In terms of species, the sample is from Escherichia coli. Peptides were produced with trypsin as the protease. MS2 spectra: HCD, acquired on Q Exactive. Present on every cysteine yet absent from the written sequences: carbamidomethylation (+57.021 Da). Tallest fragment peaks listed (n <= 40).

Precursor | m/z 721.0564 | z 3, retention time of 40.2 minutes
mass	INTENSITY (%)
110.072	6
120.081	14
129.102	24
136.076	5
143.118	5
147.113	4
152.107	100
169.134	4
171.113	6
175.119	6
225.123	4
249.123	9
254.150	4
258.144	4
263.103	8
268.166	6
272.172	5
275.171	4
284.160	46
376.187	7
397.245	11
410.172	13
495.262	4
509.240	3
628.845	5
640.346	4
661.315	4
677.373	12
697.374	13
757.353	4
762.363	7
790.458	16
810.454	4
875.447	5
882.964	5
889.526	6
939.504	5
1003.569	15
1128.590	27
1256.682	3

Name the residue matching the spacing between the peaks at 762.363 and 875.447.
The separation is 113.084, consistent with leucine or isoleucine (L/I) at residue mass 113.084.

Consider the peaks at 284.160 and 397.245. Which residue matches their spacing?
The distance between the peaks is 113.085, which fits the residue mass of leucine or isoleucine (L/I), 113.084.

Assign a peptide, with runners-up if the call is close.
SK(+68.03)IFDFVKPGVITGDDVQK
Posterior probability: 99%

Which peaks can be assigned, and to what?
120.08	F immonium
129.10	y1-H2O
147.11	y1
254.15	int PGV
258.14	y2-NH3
275.17	y2
284.16	b2
376.19	int IFD
397.25	b3
410.17	int FDF
509.24	int FDFV
628.85	y12^2
661.32	y6
762.36	y7
875.45	y8
882.96	y16^2
939.50	y17^2
1128.59	y11
1256.68	y12

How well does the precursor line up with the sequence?
By calculation the m/z is 721.0562, which means an error of +0.3 ppm.

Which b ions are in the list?
b2 and b3.

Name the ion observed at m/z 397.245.
m/z 397.245 is due to b3, that is, the first 3 residues (SKI), charge 1+.

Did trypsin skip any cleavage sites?
Zero.